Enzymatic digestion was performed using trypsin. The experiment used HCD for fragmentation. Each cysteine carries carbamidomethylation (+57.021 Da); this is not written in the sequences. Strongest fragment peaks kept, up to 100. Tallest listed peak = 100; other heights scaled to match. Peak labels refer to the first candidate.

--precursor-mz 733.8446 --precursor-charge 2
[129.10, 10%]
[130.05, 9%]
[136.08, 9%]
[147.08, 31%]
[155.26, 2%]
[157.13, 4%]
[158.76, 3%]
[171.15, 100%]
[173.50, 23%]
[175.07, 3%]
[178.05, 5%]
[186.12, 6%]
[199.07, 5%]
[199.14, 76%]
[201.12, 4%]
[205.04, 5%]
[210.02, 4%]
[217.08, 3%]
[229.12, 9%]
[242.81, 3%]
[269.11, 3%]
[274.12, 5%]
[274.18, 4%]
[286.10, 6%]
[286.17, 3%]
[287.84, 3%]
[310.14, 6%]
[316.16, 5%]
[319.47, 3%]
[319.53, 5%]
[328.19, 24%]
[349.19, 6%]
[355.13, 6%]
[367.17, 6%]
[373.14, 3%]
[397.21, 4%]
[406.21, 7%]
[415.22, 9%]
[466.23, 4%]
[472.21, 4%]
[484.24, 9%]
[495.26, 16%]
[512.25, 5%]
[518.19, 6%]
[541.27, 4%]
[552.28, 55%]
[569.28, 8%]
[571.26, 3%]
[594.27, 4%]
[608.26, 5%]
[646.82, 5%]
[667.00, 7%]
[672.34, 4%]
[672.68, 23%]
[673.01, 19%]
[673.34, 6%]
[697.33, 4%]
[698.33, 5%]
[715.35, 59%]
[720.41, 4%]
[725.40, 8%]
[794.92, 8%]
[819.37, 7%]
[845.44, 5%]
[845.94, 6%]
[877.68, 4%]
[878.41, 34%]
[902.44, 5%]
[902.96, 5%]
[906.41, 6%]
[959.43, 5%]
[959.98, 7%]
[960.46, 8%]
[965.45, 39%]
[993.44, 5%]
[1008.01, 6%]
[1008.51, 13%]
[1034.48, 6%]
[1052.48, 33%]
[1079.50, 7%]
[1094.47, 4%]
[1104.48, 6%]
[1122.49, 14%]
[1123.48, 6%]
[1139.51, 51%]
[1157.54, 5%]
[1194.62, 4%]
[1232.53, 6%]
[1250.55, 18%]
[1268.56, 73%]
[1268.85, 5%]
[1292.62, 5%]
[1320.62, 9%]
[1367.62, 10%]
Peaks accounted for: y1 = 147.08; y2 = 310.14; y3 = 367.17; y4 = 495.26; y5 = 552.28; y6 = 715.35; y7 = 878.41; y8 = 965.45; y9 = 1052.48; y10 = 1139.51; y11 = 1268.56; y12 = 1367.62; b2 = 199.14; b3 = 328.19; b4 = 415.22; b11 = 1157.54; b12 = 1320.62; y1-NH3 = 130.05; y6-NH3 = 698.33; y9-H2O = 1034.48; y10-NH3 = 1122.49; y11-H2O = 1250.55; b4-H2O = 397.21; b5-H2O = 484.24; a2 = 171.15; a12 = 1292.62; internal SS = 175.07; internal GK = 186.12; internal ES-H2O = 199.07; internal VE-CO = 201.12; internal ES = 217.08; internal VE = 229.12; internal VES = 316.16; internal YGK = 349.19; internal YGKG = 406.21; internal YYGK = 512.25; imm(Y) = 136.08
Interpretation: VVESSSYYGKGYQ (0.99)
Precursor error: +1.4 ppm
Matched intensity: 69%
Cleavages seen: 12 of 12
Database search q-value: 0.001
Stretches of unproven order: none